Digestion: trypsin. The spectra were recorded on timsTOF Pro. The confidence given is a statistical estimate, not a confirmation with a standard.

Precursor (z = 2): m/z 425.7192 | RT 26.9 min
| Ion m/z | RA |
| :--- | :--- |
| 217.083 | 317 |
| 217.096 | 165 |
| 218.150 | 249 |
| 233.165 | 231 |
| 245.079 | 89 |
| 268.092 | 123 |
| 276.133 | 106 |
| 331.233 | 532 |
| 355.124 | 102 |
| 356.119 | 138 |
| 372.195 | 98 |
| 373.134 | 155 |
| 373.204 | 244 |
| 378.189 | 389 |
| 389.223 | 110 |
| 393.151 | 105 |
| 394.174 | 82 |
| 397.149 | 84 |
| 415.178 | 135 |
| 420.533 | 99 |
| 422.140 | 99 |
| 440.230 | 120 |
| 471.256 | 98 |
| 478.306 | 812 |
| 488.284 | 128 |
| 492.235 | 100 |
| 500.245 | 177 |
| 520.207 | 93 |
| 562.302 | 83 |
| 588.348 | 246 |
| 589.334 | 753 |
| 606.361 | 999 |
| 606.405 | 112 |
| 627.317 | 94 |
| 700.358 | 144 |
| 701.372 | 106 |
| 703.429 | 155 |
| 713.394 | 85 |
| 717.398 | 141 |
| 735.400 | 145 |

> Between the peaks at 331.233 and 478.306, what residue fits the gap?
With a residue mass of 147.068, phenylalanine (F) matches the gap of 147.073.

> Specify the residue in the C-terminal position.
K (lysine).

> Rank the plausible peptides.
DEQFIAK
Conf.: near certain, 99%

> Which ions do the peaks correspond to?
217.083 (a2), 218.150 (y2), 245.079 (b2), 276.133 (internal QF), 331.233 (y3), 355.124 (b3-H2O), 373.134 (b3), 478.306 (y4), 520.207 (b4), 589.334 (y5-NH3), 606.361 (y5), 717.398 (y6-H2O), 735.400 (y6)

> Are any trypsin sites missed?
None were missed.

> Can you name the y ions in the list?
y2, y3, y4, y5 and y6.

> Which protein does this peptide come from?
AAA family ATPase (E1J06_10575, A0AAX2R505), residues 101 to 107; the same sequence is also encoded elsewhere (other genes: 1).

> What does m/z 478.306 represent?
mz=478.306; ion=y4; description=the last 4 residues (FIAK), charge 1+